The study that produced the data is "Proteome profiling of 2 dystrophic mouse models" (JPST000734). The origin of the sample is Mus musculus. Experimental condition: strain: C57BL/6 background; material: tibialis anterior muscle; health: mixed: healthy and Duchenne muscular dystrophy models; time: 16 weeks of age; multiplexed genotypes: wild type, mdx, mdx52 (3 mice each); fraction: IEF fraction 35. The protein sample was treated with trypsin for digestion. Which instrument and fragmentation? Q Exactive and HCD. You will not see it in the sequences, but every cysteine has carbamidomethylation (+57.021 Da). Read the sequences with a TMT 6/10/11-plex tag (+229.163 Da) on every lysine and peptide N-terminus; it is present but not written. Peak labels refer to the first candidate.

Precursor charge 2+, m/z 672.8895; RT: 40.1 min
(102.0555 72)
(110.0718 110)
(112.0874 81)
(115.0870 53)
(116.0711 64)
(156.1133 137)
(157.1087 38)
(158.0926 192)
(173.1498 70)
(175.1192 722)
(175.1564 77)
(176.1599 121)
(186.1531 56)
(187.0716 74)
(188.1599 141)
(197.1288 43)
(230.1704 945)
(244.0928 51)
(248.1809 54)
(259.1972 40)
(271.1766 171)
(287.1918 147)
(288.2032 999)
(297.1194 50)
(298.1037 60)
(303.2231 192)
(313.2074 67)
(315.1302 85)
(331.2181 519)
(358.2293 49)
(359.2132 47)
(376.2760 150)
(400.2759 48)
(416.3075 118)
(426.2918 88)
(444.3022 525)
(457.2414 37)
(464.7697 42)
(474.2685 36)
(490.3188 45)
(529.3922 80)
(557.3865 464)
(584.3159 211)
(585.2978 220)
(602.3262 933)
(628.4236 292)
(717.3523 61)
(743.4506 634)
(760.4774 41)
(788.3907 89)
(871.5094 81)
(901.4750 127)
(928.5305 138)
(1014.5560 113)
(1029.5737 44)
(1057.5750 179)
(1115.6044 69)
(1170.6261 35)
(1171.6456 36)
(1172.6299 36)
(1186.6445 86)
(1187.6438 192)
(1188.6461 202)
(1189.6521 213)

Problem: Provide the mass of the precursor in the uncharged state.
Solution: 1343.764 Da, found by subtracting 1.00728 from the m/z and multiplying the difference by 2.

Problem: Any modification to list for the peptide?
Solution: No, there is none to report.

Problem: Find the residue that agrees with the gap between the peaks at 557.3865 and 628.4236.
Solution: The gap amounts to 71.0371; the matching residue is alanine (A) at residue mass 71.0371.

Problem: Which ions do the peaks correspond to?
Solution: y1 at 175.12, y2 at 288.20, y4 at 474.27, y5 at 602.33, y6 at 717.35, y7 at 788.39, y8 at 901.48, y9 at 1014.56, b1 at 331.22, b2 at 444.30, b3 at 557.39, b4 at 628.42, b5 at 743.45, b6 at 871.51, b7 at 928.53, b8 at 1057.58, y1-H2O at 157.11, y1-NH3 at 158.09, y2-NH3 at 271.18, y4-NH3 at 457.24, y5-H2O at 584.32, y5-NH3 at 585.30, b2-H2O at 426.29, a1 at 303.22, a2 at 416.31, a3 at 529.39, a8 at 1029.57, internal-AD at 187.07, internal-DQ at 244.09, internal-ADQ at 315.13, immonium E at 102.06, immonium R-NH3 at 112.09, cleaved tag at 230.17

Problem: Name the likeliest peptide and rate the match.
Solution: TLLADQGEIR
Est. probability: 0.99

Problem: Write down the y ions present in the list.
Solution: y1, y2, y4, y5, y6, y7, y8 and y9.

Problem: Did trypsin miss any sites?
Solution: No.